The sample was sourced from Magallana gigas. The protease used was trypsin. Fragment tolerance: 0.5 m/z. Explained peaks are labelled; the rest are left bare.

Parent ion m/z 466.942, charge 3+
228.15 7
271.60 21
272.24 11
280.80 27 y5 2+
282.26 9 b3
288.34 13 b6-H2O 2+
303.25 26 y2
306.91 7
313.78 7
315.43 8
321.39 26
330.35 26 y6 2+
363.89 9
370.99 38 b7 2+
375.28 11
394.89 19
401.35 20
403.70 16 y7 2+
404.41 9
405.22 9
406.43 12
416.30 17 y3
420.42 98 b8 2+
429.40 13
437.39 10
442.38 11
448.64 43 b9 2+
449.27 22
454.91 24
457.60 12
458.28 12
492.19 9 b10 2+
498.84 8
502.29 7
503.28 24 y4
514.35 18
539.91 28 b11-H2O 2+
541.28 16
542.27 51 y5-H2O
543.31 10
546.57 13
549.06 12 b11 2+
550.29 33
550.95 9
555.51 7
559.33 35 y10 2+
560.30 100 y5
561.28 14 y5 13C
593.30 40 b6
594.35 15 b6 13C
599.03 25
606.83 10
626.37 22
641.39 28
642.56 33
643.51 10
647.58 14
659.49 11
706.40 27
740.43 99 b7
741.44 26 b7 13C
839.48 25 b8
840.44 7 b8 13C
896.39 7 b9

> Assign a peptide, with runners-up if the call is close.
APIPTLFVGSIQR
Probability correct: 0.99
Alternative assignments: none in contention